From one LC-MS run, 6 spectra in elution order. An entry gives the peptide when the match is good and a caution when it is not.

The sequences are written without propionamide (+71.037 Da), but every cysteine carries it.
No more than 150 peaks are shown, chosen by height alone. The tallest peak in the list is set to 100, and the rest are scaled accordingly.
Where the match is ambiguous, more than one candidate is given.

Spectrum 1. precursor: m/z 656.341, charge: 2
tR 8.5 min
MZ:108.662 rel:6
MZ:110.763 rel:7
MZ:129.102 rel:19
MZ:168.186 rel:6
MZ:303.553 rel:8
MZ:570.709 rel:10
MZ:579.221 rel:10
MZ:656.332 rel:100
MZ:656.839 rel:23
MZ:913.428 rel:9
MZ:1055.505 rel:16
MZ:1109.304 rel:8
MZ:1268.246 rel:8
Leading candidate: KQAAAQAEGGRPGA
Probability correct: 60%
Not ruled out: none found
Interpreted peaks:
- y12, 1055.505

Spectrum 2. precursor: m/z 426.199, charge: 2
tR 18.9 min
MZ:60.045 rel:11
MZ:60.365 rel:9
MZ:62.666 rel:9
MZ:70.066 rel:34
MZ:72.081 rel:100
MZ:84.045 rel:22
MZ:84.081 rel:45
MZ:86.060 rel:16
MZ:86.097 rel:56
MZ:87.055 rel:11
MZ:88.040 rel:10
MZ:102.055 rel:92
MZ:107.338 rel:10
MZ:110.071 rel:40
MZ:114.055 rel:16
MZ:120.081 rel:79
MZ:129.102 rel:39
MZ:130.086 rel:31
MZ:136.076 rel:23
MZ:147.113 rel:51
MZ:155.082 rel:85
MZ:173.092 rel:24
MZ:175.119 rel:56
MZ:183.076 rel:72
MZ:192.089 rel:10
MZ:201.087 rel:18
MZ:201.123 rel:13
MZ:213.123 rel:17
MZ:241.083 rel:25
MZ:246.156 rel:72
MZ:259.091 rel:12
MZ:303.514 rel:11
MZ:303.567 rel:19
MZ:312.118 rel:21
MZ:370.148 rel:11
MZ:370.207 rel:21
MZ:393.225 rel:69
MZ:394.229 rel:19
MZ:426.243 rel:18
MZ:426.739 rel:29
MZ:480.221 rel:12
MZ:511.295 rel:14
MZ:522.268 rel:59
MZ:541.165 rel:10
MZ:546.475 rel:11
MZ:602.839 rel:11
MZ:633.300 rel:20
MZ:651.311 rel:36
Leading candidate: EAEEFAR
Probability correct: 99%
Not ruled out: none found
Mods: none | Cleavages seen: 5 of 6 | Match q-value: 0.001
Interpreted peaks:
- Imm-E-H2O, 84.045
- a1, 102.055
- Imm-F, 120.081
- a2, 173.092
- y1, 175.119
- b2-H2O, 183.076
- b2, 201.087
- int. EE-H2O, 241.083
- y2, 246.156
- int. EE, 259.091
- b3-H2O, 312.118
- y3, 393.225
- y3 isotope, 394.229
- y4, 522.268
- y5-H2O, 633.300
- y5, 651.311

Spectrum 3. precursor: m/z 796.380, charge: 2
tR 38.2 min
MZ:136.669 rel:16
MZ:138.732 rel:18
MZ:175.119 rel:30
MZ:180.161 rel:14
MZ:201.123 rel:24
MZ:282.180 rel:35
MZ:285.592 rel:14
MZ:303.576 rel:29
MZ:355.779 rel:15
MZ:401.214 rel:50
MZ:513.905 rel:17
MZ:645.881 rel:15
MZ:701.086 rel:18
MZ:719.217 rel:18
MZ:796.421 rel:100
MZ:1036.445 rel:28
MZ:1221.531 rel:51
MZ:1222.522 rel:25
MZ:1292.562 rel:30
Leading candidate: VTVAGQNCAFEPER
Probability correct: 90%
Not ruled out: none found
Mods: only the fixed ones | Cleavages seen: 6 of 13 | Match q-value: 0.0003
Interpreted peaks:
- y1, 175.119
- b2, 201.123
- b3-H2O, 282.180
- y3, 401.214
- y8, 1036.445
- y10, 1221.531
- y11, 1292.562

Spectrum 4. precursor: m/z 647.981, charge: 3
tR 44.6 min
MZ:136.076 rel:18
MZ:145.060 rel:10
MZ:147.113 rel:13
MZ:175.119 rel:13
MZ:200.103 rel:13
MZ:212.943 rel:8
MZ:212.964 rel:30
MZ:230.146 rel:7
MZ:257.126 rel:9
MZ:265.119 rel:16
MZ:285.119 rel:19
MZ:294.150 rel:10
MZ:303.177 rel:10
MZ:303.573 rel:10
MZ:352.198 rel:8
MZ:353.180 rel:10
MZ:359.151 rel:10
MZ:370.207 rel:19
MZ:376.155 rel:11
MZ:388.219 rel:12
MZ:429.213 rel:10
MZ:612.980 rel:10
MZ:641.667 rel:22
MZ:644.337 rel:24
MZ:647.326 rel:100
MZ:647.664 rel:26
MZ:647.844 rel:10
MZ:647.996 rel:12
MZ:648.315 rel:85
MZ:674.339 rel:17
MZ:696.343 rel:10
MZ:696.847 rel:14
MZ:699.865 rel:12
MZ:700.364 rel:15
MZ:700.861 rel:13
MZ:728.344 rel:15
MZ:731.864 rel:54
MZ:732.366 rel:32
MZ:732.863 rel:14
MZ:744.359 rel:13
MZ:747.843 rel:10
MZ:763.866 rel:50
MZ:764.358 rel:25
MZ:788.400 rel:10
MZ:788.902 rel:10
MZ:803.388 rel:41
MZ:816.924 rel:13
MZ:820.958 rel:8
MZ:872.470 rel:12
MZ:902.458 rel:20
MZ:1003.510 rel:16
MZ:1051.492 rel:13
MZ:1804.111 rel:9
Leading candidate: SGTGIAAM(+15.99)SVMRPEMIM(+15.99)K
Probability correct: 70%
Not ruled out: SGTGIAAMSVM(+15.99)RPEMIM(+15.99)K (prob. 10%)
Positional isomers that this scan does not fully resolve.
Interpreted peaks, taking the likeliest candidate:
- b2, 145.060
- y1, 147.113
- b4-H2O, 285.119
- y2, 294.150
- y12-CH4SO++, 696.343
- y12-CH4SO++ isotope, 696.847
- y6-CH4SO, 700.364
- y12++, 728.344
- y13-CH4SO++, 731.864
- y13-CH4SO++ isotope, 732.366
- y13-CH4SO++ 2nd isotope, 732.863
- y13++, 763.866
- y6, 764.358
- y7-H2O, 902.458
- y8, 1051.492

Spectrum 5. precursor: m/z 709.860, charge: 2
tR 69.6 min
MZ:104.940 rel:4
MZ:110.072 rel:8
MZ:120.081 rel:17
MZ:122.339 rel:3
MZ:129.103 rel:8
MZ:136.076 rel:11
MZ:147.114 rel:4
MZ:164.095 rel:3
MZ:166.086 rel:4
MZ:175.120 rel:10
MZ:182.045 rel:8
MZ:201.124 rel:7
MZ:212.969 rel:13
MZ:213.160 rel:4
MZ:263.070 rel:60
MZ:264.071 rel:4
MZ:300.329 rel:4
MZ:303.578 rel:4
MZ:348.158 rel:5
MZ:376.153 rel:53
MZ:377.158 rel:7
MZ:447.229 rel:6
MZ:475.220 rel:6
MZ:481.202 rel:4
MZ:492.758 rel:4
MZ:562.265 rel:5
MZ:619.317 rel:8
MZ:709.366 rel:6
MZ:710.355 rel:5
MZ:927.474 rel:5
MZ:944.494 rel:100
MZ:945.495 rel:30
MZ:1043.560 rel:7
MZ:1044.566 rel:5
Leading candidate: DM(+15.99)LVPTAIWSGGR
Probability correct: 90%
Not ruled out: none found
Mods: oxidation on M2 | Cleavages seen: 4 of 12 | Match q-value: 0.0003
Interpreted peaks:
- y1, 175.120
- int. LV, 213.160
- b2, 263.070
- b2 isotope, 264.071
- a3, 348.158
- b3, 376.153
- b3 isotope, 377.158
- a4, 447.229
- b4, 475.220
- y9-NH3, 927.474
- y9, 944.494
- y9 isotope, 945.495
- y10, 1043.560
- y10 isotope, 1044.566

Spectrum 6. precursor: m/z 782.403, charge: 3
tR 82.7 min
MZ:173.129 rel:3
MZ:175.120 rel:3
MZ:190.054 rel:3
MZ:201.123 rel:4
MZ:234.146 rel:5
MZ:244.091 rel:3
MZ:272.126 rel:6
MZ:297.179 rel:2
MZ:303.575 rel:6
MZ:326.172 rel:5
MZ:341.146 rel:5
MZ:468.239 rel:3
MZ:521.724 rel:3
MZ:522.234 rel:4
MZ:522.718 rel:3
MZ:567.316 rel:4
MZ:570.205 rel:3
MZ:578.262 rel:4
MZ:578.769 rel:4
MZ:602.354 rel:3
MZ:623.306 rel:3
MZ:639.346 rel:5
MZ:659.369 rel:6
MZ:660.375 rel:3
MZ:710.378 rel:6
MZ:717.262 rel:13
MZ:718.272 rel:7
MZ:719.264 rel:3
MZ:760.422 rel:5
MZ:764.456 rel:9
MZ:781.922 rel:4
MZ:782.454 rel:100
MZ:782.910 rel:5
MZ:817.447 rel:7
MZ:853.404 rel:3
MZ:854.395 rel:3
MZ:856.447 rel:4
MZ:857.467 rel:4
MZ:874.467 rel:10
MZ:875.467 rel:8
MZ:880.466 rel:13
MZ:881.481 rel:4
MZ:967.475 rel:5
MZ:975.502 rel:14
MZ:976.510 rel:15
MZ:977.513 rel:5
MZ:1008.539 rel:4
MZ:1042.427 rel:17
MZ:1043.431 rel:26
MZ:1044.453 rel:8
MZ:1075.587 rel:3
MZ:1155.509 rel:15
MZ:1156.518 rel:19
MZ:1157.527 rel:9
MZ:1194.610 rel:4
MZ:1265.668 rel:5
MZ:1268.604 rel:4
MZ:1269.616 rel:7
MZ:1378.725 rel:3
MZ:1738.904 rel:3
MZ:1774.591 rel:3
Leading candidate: AAELEPDQLLAWQGLASLYEK
Probability correct: 90%
Not ruled out: none found
Mods: none | Cleavages seen: 9 of 20 | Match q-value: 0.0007
Interpreted peaks:
- b3, 272.126
- y5, 639.346
- y6, 710.378
- b8, 854.395
- y8, 880.466
- b9, 967.475
- y9, 1008.539
- y10, 1194.610
- y11, 1265.668
- y12, 1378.725

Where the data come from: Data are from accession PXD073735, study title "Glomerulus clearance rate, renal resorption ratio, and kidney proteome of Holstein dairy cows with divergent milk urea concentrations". The analysed material came from Bos taurus. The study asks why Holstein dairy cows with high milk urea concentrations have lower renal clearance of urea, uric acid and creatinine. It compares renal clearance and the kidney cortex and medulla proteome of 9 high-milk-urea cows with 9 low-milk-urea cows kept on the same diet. Sample conditions: strain: German Holstein; material: kidney cortex and medulla; medium: total mixed ration, 15% crude protein. The proteins were cleaved with trypsin. The instrument used was Q Exactive HF.